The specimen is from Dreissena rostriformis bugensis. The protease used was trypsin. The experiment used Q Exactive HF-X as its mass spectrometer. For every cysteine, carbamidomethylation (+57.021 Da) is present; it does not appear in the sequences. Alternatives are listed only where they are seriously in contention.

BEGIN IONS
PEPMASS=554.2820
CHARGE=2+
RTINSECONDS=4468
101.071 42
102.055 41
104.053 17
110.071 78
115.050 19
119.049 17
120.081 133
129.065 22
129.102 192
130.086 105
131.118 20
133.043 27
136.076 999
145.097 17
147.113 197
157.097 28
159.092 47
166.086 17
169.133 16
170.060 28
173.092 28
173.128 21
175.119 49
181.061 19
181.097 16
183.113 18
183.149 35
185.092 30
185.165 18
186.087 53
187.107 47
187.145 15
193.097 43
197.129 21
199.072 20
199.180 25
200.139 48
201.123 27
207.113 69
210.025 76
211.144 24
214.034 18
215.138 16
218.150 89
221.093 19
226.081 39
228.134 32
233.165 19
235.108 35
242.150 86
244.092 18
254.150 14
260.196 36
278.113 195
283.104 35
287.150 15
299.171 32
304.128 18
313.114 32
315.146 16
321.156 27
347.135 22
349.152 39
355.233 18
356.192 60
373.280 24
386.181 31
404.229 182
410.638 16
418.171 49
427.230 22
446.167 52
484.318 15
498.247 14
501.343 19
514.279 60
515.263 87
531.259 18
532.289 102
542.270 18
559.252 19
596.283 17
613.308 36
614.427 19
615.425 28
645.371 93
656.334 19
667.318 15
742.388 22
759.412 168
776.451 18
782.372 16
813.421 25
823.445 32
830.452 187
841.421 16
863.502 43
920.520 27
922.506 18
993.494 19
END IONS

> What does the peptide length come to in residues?
Peptide length = 10 residues.

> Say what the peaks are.
147.11 (y1) | 218.15 (y2) | 404.23 (y3) | 532.29 (y4) | 645.37 (y5) | 759.41 (y6) | 830.45 (y7) | 115.05 (b2) | 278.11 (b3) | 349.15 (b4) | 129.10 (y1-H2O) | 130.09 (y1-NH3) | 200.14 (y2-H2O) | 201.12 (y2-NH3) | 514.28 (y4-H2O) | 515.26 (y4-NH3) | 742.39 (y6-NH3) | 813.42 (y7-NH3) | 446.17 (b5-NH3) | 559.25 (b6-NH3) | 321.16 (a4) | 186.09 (internal AN) | 193.10 (internal GY-CO) | 207.11 (internal YA-CO) | 221.09 (internal GY) | 228.13 (internal NI) | 235.11 (internal YA) | 242.15 (internal IQ) | 287.15 (internal QW-CO) | 299.17 (internal ANI) | 315.15 (internal QW) | 356.19 (internal NIQ) | 386.18 (internal QWA) | 427.23 (internal ANIQ) | 542.27 (internal NIQW) | 101.07 (Q immonium) | 136.08 (Y immonium) | 159.09 (W immonium)

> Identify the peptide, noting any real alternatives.
1. GGYANIQWAK, probability 0.99

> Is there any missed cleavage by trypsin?
None present.

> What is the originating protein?
NADH dehydrogenase [ubiquinone] 1 alpha subcomplex subunit 13 (DPMN_110812, A0A9D4KDA2, Dreissena polymorpha), residues 12 to 21.